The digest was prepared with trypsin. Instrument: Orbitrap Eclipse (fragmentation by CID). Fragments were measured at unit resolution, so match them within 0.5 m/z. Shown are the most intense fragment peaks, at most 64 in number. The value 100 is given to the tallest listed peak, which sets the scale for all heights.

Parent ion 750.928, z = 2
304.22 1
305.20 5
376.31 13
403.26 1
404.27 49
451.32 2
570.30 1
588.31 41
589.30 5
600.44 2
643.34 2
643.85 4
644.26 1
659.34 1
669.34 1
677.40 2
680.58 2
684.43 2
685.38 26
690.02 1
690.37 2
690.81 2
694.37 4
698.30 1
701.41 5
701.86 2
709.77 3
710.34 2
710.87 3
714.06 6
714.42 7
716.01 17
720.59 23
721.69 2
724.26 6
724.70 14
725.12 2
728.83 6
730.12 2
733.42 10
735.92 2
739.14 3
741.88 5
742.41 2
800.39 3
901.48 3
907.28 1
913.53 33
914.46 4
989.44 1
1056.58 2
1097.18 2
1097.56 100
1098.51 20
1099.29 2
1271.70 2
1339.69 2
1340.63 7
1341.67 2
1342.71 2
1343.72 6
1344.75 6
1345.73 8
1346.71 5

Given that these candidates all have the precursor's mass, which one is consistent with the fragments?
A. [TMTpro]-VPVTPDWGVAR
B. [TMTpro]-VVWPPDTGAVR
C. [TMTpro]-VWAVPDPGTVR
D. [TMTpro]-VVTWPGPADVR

The answer is A, [TMTpro]-VPVTPDWGVAR.

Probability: 0.99
Fragment assignments: a1 (376.31); b1 (404.27); y5 (588.31); y5 M+1 (589.30); b3 (600.44); y6-H2O (685.38); b4 (701.41); precursor-H2O++ (741.88); y7 (800.39); y8 (901.48); b6 (913.53); b6 M+1 (914.46); y10 (1097.56); y10 M+1 (1098.51)